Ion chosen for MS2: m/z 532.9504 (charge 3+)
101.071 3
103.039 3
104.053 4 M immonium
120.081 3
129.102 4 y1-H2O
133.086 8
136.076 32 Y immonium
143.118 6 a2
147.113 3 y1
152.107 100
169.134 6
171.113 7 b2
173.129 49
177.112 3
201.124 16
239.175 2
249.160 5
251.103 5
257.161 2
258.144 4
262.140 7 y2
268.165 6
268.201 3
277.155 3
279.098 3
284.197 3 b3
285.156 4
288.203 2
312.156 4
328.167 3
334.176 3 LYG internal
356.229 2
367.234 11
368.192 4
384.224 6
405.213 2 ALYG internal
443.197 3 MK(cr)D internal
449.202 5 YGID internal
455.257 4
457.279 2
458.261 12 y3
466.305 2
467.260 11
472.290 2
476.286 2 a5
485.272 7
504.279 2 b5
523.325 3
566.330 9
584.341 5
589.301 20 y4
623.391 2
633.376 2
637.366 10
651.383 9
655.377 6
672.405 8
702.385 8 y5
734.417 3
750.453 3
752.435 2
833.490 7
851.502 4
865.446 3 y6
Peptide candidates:
1) VALYGIDYLMK(cr)DK (almost certain)
PTMs: crotonylation on K11
Chemical formula: C75H117N15O21S
Calculated mass: 1595.8269 Da
Precursor mass error: +1.5 ppm
Intensity explained: 26%
Protein match: Formate acetyltransferase 1 (pflB, P09373)
Residues the ladder does not order: V1-A2, Y4-G5, I6-D7

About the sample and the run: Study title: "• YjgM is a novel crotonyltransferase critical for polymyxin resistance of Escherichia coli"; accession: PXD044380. The sample was sourced from Escherichia coli. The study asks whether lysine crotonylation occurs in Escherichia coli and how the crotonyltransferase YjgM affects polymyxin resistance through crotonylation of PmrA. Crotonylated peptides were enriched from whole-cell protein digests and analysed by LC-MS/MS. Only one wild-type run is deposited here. The peptides come from proteins digested with trypsin. MS instrument: Q Exactive | fragmentation: HCD.